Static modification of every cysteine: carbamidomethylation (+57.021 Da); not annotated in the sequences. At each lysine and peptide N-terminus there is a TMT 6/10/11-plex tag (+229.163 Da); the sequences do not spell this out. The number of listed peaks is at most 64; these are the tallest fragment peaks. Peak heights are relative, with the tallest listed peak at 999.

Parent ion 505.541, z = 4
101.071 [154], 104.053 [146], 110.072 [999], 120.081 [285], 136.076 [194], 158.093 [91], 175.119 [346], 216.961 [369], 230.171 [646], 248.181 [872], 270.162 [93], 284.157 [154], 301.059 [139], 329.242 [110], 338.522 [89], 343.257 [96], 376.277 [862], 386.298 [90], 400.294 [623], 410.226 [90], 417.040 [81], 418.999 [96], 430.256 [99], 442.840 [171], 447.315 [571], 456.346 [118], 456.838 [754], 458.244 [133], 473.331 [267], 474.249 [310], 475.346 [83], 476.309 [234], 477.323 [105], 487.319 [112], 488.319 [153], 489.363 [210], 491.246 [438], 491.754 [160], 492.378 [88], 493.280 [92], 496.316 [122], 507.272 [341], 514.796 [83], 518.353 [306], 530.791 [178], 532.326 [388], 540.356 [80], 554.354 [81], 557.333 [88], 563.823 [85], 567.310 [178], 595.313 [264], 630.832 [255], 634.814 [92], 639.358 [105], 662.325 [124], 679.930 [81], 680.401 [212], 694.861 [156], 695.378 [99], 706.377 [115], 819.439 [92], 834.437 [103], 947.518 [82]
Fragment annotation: 376.277 is y1 +K, 447.315 is y2 +A, 518.353 is y3 +A, 819.439 is b5, 474.249 is b6^2 +Q, 530.791 is b7^2 +I, 595.313 is b8^2 +E, 630.832 is b9^2 +A, 694.861 is b10^2 +Q, 101.071 is imm. Q, 110.072 is imm. H, 230.171 is cleaved tag
Proposed peptides:
1. DHSLHQIEAQLAAK | 99%
Modified residues: only the fixed ones; Calculated monoisotopic mass: 2018.1315 Da; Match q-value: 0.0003; Order not shown by the fragments: D1-H5

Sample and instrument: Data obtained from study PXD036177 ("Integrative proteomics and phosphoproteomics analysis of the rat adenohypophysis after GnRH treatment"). Sample: Rattus norvegicus. Sample details: material: adenohypophysis; multiplexed conditions: negative control and GnRH (gonadorelin) treated. Proteins were cut into peptides with trypsin. Acquisition details: instrument Q Exactive HF, fragmentation HCD.